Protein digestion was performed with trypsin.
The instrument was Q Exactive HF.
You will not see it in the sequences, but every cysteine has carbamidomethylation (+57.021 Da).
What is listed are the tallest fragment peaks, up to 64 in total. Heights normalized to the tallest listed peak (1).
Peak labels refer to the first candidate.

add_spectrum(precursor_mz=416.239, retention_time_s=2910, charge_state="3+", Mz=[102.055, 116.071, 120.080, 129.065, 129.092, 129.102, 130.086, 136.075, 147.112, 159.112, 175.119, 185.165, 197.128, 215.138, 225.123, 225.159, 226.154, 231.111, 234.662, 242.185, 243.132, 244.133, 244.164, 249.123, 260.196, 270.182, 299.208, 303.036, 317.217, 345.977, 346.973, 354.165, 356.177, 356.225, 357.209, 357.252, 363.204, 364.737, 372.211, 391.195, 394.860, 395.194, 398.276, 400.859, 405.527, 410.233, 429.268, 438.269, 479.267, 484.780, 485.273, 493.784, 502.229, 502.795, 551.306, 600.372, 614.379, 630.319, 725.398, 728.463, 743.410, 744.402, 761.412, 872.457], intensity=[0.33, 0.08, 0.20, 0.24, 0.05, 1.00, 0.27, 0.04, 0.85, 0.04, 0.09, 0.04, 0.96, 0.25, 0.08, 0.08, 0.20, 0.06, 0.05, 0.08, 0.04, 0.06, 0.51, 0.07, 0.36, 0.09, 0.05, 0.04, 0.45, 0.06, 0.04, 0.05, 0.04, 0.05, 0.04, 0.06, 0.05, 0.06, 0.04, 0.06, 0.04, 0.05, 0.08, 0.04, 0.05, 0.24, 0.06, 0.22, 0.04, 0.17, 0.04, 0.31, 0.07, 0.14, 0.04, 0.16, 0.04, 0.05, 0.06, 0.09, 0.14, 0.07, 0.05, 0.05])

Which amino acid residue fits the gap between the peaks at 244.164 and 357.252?
For a gap of 113.088, the match is leucine or isoleucine (L/I), with residue mass 113.084.

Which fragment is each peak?
ion	m/z
y1 +K	147.11
y2 +P	244.16
y3 +L	357.25
y5 +DK	600.37
y6 +K	728.46
y6(2+)	364.74
y7(2+) +F	438.27
y8(2+) +E	502.80
b2 +EI	243.13
y1-18	129.10
y1-17	130.09
y2-18	226.15
y4-17(2+)	234.66
y6-17(2+)	356.23
y7-18(2+)	429.27
y8-18(2+)	493.78
b2-18	225.12
b3-18	354.17
b5-17	630.32
b7-18	872.46
a1	102.06
a2	215.14
parent-18(3+)	410.23
internal-KL	242.19
internal-FKD	391.20
imm F	120.08

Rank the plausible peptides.
EIEFKDKLPK, probability 0.99